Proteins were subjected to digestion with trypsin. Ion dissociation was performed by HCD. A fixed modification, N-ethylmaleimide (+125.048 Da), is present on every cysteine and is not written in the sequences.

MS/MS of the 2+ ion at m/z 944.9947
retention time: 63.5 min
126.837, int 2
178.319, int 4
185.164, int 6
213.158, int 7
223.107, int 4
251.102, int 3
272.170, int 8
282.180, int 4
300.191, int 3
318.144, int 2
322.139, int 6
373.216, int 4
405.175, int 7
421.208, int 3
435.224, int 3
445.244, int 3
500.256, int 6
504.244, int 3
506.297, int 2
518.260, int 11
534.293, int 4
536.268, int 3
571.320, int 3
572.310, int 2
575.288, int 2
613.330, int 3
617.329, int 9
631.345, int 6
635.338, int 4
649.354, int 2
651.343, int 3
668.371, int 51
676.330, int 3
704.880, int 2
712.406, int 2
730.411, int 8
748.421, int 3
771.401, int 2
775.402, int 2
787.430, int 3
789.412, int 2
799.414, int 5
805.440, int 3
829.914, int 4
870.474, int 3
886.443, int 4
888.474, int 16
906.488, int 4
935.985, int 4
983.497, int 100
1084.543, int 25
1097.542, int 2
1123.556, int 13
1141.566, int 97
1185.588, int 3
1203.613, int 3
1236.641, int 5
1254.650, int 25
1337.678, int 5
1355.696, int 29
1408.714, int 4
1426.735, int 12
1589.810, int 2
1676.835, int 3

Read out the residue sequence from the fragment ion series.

Neutral mass 1887.975 Da (precursor m/z 944.9947, 2+).

The y ions, taken from the C-terminus, build up from water plus a proton (19.018):
y2 272.170: +253.152 = a mass that would fit P + R
y3 373.216: +101.046 = T
y5 571.320: +198.104 = a mass that would fit P + T
y6 668.371: +97.051 = P
y7 799.414: +131.043 = M
y8 886.443: +87.029 = S
y9 983.497: +97.054 = P
y10 1084.543: +101.046 = T
y11 1141.566: +57.023 = G
y12 1254.650: +113.084 = L/I
y13 1355.696: +101.046 = T
y14 1426.735: +71.039 = A
y15 1589.810: +163.075 = Y
y16 1676.835: +87.025 = S
Interval from the last y ion to the full peptide (MH+): 212.15 = a mass that would fit L/I + V

b ions read from the N-terminal end; the starting point is a proton (1.007):
b2 213.158: +212.151 = a mass that would fit L/I + V
b3 300.191: +87.033 = S
b5 534.293: +234.102 = a mass that would fit A + Y, or F + S, or H + P
b6 635.338: +101.045 = T
b7 748.421: +113.083 = L/I
b8 805.440: +57.019 = G
b9 906.488: +101.048 = T

These steps get as far as (212.151 Da)SYATLGTPSMP(198.104 Da)T(253.152 Da), leaving the gaps open. L is written for L/I.

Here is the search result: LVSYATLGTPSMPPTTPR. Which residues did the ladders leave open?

LV accounts for the 212.151 gap (calc. 212.152).
PT accounts for the 198.104 gap (calc. 198.100).
PR accounts for the 253.152 gap (calc. 253.154).
Its calculated mass is 1887.976 Da, and the precursor gives 1887.975.

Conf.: 99%
Matched peaks: y_9 = 983.497; y_11 = 1141.566; y_6 = 668.371; y_13 = 1355.696; y_12 = 1254.650; y_10 = 1084.543; b_9-H2O = 888.474; y_11-H2O = 1123.556; y_14 = 1426.735; b_6-H2O = 617.329; b_7-H2O = 730.411; y_2 = 272.170; b_2 = 213.158; a_2 = 185.164; internal SYA = 322.139; y_12-H2O = 1236.641; y_7 = 799.414; y_13-H2O = 1337.678; y_16-H2O 2+ = 829.914; parent-H2O 2+ = 935.985; y_3 = 373.216; y_8 = 886.443; b_5 = 534.293; b_6 = 635.338; b_9 = 906.488; internal SY-CO = 223.107; b_3-H2O = 282.180; y_14-H2O = 1408.714; y_16 = 1676.835; b_12-H2O = 1203.613; y_5 = 571.320; b_3 = 300.191; b_7 = 748.421; internal SY = 251.102; internal VSYA = 421.208; y_6-NH3 = 651.343; b_8-H2O = 787.430; b_4-H2O = 445.244; b_8 = 805.440; y_15 = 1589.810; a_5 = 506.297